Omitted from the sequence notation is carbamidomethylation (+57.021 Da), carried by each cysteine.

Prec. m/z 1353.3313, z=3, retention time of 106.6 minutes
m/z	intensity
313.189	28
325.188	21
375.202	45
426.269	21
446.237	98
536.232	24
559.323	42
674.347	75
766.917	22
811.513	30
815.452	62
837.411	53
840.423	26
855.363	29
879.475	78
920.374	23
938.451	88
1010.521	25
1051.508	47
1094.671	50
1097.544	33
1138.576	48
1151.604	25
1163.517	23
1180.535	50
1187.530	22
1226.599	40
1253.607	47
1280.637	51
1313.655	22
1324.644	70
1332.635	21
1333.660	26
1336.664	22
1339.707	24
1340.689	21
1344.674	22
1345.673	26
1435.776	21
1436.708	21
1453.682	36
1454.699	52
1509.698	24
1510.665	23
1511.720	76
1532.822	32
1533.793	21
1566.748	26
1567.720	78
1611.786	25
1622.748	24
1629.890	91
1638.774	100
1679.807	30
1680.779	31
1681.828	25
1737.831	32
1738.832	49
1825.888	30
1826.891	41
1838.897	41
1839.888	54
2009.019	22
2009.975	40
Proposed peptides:
* SFIM[+15.9949]GADEALESELGLGELAGLTVANEADSLTYDIANNK [90%]
Monoisotopic mass: 4056.9362 Da
Share of listed intensity explained: 44%
Bond coverage: 18 of 38
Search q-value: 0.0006
Precursor neutral mass: 4056.972 Da
Explained peaks: y(3) 375.202, y(4) 446.237, y(5) 559.323, y(6) 674.347, y(7) 837.411, b(9)-H2O 920.374, y(8) 938.451, y(10) 1138.576, b(11) 1180.535, y(11) 1253.607, y(12) 1324.644, y(13) 1453.682, b(14) 1509.698, y(14) 1567.720, y(15) 1638.774, b(16) 1679.807, y(16) 1737.831, y(16) iso1 1738.832, y(17) 1838.897, y(17) iso1 1839.888, y(19) 2009.019

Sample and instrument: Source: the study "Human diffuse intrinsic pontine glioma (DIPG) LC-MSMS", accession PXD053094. The analysed material came from Homo sapiens. Enzyme used for proteolysis: trypsin. The peptide ions were fragmented by HCD; the mass spectrometer was Q Exactive HF.